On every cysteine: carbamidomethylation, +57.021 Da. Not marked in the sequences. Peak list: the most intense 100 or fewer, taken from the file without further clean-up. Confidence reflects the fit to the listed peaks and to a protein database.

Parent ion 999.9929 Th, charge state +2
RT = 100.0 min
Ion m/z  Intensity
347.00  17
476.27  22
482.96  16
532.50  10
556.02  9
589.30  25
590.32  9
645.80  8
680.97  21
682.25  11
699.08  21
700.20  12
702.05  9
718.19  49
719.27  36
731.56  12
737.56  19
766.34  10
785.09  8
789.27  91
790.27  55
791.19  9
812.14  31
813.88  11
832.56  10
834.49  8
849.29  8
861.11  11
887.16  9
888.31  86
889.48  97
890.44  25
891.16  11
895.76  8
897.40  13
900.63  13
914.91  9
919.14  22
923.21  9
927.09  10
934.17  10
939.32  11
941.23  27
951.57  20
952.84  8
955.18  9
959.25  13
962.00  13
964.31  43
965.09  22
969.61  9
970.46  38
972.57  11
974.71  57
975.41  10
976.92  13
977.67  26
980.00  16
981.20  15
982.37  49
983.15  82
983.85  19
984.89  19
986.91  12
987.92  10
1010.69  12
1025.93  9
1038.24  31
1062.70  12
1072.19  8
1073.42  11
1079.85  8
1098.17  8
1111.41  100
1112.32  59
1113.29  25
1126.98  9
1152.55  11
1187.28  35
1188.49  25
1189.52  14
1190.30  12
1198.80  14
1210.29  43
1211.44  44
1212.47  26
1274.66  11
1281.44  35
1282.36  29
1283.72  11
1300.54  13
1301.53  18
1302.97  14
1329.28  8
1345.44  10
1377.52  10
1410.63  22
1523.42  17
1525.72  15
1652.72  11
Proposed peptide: (pyro)-QLEESEIDAIVAEIEAEK
Confidence: near certain
PTMs: cyclisation to pyroglutamate on the N-terminus; Formula: C86H139N19O35; Share of listed intensity explained: 35%; Cleavages seen: 9 of 17; Neutral mass: 1997.971 Da; Stretches of unproven order: Q1-E4, S5-E6, A9-I10, I14-E15, A16-K18
Annotated peaks:
| m/z | ion |
|---|---|
| 1111.41 | b10 |
| 789.27 | y7 |
| 888.31 | y8 |
| 1112.32 | b10+i |
| 790.27 | y7+i |
| 718.19 | y6 |
| 1210.29 | b11 |
| 1281.44 | b12 |
| 1187.28 | y11 |
| 812.14 | b7 |
| 1282.36 | b12+i |
| 589.30 | y5 |
| 1410.63 | b13 |
| 699.08 | b6 |
| 347.00 | y3 |
| 482.96 | b4 |
| 1300.54 | y12 |
| 1652.72 | b15 |
| 927.09 | b8 |
| 590.32 | y5+i |

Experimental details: The protease used was trypsin. For these spectra the fragmentation method was CID. Fragment tolerance: 0.5 m/z.